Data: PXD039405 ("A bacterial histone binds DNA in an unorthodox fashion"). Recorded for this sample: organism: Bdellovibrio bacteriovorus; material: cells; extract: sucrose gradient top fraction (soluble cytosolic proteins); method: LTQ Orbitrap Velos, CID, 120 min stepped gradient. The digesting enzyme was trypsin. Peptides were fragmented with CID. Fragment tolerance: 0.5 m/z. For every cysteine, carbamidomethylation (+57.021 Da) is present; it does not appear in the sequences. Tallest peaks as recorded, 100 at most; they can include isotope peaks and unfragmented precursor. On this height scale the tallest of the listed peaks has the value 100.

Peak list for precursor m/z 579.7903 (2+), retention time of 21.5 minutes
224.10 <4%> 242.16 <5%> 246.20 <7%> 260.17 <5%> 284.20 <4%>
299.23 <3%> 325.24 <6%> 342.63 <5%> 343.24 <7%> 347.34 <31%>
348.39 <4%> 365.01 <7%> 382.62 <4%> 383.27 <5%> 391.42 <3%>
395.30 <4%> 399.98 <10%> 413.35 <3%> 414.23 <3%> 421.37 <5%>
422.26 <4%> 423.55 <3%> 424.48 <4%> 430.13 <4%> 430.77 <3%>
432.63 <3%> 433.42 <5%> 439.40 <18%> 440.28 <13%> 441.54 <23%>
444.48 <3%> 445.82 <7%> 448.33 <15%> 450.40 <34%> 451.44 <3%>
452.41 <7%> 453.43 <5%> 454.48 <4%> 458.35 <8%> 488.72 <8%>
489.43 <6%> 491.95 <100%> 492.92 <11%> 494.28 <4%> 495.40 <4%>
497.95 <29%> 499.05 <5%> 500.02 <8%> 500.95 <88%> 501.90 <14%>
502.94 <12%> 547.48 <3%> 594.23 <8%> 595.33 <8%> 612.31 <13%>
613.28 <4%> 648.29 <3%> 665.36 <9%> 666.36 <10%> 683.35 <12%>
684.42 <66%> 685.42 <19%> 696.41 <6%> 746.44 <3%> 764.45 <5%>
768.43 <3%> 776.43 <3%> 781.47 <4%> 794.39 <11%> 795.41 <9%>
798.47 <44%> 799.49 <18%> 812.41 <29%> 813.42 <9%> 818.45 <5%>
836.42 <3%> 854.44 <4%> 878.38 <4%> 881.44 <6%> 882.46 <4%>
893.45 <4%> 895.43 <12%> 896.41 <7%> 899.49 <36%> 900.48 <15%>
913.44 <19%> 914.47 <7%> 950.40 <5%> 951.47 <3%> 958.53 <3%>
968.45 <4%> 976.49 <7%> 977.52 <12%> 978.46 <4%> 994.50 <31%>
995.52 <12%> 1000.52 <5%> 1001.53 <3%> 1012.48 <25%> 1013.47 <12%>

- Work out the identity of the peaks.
  246.20 [y2]; 347.34 [y3]; 684.42 [y6]; 798.47 [y7]; 399.98 [y7(2+)]; 899.49 [y8]; 450.40 [y8(2+)]; 1000.52 [y9]; 500.95 [y9(2+)]; 260.17 [b3]; 612.31 [b6]; 683.35 [b7]; 812.41 [b8]; 913.44 [b9]; 1012.48 [b10]; 881.44 [y8-H2O]; 491.95 [y9-H2O(2+)]; 242.16 [b3-H2O]; 343.24 [b4-H2O]; 594.23 [b6-H2O]; 665.36 [b7-H2O]; 794.39 [b8-H2O]; 895.43 [b9-H2O]; 994.50 [b10-H2O]; 666.36 [b7-NH3 or y6-H2O]; 613.28 [b6 iso1]; 685.42 [y6 iso1]; 799.49 [y7 iso1]; 813.42 [b8 iso1]; 900.48 [y8 iso1]; 914.47 [b9 iso1]; 1001.53 [y9 iso1]; 1013.47 [b10 iso1]

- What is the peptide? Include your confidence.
  TGTTNHAETVK (99%)